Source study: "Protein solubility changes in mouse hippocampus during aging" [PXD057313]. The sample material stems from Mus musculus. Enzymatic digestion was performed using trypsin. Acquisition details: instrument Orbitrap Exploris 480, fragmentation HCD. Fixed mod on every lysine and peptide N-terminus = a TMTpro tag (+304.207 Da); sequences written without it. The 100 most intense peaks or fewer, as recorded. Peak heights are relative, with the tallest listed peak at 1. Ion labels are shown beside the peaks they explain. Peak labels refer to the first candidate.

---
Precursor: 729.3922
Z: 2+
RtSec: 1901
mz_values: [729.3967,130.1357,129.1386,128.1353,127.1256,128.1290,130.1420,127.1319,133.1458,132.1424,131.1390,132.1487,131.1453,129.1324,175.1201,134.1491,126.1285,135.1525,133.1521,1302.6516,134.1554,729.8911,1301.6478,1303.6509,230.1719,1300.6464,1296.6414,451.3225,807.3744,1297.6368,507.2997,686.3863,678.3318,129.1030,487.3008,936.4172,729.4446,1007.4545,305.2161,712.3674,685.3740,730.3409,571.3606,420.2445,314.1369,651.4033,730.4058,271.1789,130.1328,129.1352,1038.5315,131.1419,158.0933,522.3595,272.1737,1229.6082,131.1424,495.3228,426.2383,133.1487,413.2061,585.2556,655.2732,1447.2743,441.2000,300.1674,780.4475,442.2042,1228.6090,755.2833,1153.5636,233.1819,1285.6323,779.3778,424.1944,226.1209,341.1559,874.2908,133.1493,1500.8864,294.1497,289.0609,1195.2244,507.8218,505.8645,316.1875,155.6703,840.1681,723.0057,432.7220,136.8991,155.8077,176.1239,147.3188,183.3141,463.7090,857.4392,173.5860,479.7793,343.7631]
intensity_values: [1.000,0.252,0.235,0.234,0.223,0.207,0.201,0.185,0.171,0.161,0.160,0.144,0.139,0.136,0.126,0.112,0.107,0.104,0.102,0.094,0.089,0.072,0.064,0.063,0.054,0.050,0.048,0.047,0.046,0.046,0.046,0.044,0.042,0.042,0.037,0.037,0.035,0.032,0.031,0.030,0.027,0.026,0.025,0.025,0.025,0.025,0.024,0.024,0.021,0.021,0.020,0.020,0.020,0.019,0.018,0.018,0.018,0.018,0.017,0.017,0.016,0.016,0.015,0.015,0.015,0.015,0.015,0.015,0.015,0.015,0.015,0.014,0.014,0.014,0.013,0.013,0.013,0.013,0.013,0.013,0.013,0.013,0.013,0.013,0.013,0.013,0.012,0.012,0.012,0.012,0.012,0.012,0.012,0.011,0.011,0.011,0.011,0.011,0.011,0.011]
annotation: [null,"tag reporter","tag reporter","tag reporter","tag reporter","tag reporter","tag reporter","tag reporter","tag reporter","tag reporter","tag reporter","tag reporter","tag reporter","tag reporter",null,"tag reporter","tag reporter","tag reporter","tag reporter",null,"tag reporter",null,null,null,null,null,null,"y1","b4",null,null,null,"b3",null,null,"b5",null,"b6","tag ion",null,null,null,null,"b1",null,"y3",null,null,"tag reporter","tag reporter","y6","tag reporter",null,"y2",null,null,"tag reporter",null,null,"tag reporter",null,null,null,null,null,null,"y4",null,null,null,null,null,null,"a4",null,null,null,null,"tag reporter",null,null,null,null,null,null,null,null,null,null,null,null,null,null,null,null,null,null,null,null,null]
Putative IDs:
1. DEEEEAK (very likely, 95%)
Chemical formula: C49[13C]14H102N10[15N]4O24
Matched intensity: 57%
Cleavages seen: 5 of 6
Measured neutral mass: 1456.770 Da